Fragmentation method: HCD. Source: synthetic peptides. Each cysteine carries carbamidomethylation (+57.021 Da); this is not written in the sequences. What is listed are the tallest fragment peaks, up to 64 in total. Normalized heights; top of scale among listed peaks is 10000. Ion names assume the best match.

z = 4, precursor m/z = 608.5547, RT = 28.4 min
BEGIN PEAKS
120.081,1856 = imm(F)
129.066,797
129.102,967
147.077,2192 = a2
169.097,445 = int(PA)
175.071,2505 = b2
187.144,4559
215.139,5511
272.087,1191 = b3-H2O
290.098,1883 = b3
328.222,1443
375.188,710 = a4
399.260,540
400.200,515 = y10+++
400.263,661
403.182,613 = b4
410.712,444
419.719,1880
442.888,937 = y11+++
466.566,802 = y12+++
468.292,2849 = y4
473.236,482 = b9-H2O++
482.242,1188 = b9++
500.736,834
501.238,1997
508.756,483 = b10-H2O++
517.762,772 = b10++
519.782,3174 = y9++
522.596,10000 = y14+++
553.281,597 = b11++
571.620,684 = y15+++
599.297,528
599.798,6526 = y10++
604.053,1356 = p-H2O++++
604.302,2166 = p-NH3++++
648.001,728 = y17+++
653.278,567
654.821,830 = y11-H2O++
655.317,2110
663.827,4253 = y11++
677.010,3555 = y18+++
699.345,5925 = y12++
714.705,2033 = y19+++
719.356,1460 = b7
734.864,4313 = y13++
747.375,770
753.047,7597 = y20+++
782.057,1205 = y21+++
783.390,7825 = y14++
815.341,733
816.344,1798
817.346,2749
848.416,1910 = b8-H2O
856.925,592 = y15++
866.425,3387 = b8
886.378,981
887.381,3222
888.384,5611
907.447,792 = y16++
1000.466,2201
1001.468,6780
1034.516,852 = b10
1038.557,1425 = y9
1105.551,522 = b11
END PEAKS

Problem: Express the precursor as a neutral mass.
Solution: With 1.00728 as the proton mass, (m/z − 1.00728) × 4 = 2430.190 Da.

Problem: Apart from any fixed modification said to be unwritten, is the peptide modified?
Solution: The answer is no.

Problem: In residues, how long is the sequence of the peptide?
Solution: A total of 22 residues.

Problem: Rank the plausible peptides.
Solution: SSDLSKTFPAAQCPEESKPPVR (confidence 99%)

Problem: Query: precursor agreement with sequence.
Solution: The calculated m/z is 608.5535, so the error is +2.0 ppm.